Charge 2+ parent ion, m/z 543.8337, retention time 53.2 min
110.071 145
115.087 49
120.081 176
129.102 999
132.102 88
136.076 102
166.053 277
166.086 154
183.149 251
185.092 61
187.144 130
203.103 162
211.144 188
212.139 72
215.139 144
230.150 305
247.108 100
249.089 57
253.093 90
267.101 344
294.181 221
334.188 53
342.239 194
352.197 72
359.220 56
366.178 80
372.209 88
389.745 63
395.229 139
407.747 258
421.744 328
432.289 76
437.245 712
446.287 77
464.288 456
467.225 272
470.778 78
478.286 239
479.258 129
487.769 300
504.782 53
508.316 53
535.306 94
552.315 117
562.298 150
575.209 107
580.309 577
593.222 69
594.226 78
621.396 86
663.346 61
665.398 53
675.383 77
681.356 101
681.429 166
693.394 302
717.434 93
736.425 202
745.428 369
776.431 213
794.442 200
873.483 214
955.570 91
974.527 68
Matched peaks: 132.102 y(1) +I; 342.239 y(3) +PI; 745.428 b(6); 421.744 b(7)^2 +P; 955.570 b(8) +I; 478.286 b(8)^2; 470.778 y(8)-H2O^2; 681.429 b(6)-CH4SO; 717.434 a(6)
Peptide matches:
#1 KLKEM(+15.99)VPII	good, 90%
Formula: C50H91N11O13S
Calculated mass: 1085.6519 Da
Explained intensity: 14%
Bond coverage: 3 of 8
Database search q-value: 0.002
Stretches of unproven order: K1-V6
Apparently also in the isolation window: LTHDIITKF [z=2] - 166.086 y(1); 215.139 b(2); 294.181 y(2); 352.197 b(3); 395.229 y(3); 467.225 b(4); 508.316 y(4); 580.309 b(5); 621.396 y(5); 693.394 b(6); 736.425 y(6); 794.442 b(7); 873.483 y(7); 974.527 y(8)

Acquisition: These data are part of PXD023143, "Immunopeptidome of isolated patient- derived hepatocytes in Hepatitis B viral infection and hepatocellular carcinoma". The sample originates from Homo sapiens. Sample details: extract: HLA-I bound peptides (immunoprecipitation). No protease was added before measurement. Peptides were fragmented with HCD and the spectra were recorded on Orbitrap Fusion Lumos.